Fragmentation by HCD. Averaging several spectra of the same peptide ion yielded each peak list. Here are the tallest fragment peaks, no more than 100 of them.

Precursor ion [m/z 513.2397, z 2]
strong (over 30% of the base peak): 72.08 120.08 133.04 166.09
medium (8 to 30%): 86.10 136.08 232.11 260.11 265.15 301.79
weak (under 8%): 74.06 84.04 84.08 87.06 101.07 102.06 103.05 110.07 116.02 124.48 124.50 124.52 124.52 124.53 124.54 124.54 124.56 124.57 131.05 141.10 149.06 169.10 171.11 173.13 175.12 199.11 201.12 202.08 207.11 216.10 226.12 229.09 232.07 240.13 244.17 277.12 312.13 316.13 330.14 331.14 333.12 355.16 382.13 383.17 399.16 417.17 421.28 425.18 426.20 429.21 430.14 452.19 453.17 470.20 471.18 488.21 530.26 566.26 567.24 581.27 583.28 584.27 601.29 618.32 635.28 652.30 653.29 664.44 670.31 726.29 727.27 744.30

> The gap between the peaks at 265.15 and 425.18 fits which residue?
Gap 160.03: cysteine (C) with carbamidomethylation, residue mass 160.03.

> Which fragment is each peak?
| m/z | ion |
|---|---|
| 166.09 | y1 +F |
| 265.15 | y2 +V |
| 425.18 | y3 +C(cam) |
| 201.12 | b2 +LS |
| 429.21 | b4 +NN |
| 530.26 | b5 +T |
| 601.29 | b6 +A |
| 583.28 | b6-H2O |
| 584.27 | b6-NH3 |
| 744.30 | b7-NH3 |
| 173.13 | a2 |
| 202.08 | internal SN |
| 216.10 | internal NT |
| 229.09 | internal NN |
| 232.07 | internal AC(cam) |
| 232.11 | internal C(cam)V-CO |
| 260.11 | internal C(cam)V |
| 312.13 | internal NNT-H2O |
| 316.13 | internal SNN |
| 330.14 | internal NNT |
| 331.14 | internal AC(cam)V |
| 333.12 | internal TAC(cam) |
| 417.17 | internal SNNT |
| 72.08 | Imm-V |
| 74.06 | Imm-T |
| 86.10 | Imm-L/I |
| 87.06 | Imm-N |
| 120.08 | Imm-F |
| 133.04 | Imm-C(cam) |

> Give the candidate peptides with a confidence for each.
1) LSNNTAC(cam)VF	0.99

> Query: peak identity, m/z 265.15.
What appears at m/z 265.15 is y2, namely the last 2 residues (VF), charge 1+.